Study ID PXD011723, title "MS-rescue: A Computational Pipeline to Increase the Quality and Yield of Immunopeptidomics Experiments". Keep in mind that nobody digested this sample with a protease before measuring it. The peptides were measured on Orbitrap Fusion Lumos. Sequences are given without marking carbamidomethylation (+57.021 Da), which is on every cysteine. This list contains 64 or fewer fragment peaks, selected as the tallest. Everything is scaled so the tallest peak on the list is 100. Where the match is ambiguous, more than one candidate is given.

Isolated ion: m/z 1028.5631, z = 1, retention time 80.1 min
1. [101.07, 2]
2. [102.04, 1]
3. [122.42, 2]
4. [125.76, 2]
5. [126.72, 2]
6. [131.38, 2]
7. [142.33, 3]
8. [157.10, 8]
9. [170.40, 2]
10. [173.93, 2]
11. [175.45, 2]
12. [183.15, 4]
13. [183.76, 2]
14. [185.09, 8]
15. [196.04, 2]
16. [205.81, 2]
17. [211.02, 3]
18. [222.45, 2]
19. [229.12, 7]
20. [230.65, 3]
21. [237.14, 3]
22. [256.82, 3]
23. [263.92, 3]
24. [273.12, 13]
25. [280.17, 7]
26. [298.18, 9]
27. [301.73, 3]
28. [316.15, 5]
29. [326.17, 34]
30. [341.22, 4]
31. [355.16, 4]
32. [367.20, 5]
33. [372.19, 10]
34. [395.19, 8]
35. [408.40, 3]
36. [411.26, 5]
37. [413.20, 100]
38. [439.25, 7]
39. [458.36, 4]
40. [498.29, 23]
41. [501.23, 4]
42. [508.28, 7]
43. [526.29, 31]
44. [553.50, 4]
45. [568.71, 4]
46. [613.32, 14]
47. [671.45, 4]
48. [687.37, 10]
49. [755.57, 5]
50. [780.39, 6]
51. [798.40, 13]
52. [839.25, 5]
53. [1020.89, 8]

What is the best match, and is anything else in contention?
SPIDISGQVI
Match confidence: 99%

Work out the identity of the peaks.
imm. Q (101.07), a2 (157.10), b2 (185.09), int(ID) (229.12), int(SGQ) (273.12), b3 (298.18), int(DIS) (316.15), int(PID) (326.17), y3-H2O (341.22), int(SGQV) (372.19), b4 (413.20), int(PIDI) (439.25), a5 (498.29), b5-H2O (508.28), b5 (526.29), b6 (613.32), b8-H2O (780.39), b8 (798.40)

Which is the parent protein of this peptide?
Kinesin-like protein KIF20B (KIF20B, Q96Q89), residues 1787 to 1796.

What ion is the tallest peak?
m/z 413.20 is labelled b4, which refers to the first 4 residues (SPID), charge 1+.

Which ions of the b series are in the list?
b2, b3, b4, b5, b6 and b8.